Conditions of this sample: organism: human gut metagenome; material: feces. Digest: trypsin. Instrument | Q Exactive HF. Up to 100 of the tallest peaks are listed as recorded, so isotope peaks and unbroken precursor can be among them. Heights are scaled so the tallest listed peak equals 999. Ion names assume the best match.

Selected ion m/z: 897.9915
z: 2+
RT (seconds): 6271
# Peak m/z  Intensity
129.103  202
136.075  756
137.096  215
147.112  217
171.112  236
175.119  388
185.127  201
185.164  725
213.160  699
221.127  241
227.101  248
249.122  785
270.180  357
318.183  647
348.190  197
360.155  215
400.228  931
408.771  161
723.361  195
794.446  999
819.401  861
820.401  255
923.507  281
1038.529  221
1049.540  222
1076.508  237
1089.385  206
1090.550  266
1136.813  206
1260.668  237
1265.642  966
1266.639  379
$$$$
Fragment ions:
m/z 175.119: y1 +R
m/z 400.228: y3 +PQ
m/z 794.446: y7
m/z 923.507: y8 +E
m/z 1038.529: y9 +D
m/z 1265.642: y12 +GGL
m/z 213.160: b2 +VL
m/z 270.180: b3 +G
m/z 185.164: a2
m/z 171.112: internal LG
m/z 227.101: internal EP
m/z 318.183: internal LGF
m/z 1266.639: y12 13C
Proposed sequence: VLGFLGGLDEPTPVPQR [firm, 99%]
Chemical formula: C82H131N21O24
Monoisotopic mass: 1793.9676 Da
Intensity explained: 55%
Termini: one end was not made by the enzyme
Order taken from the database: V1-L2, F4-L5, G6-L8, P11-V14, P15-Q16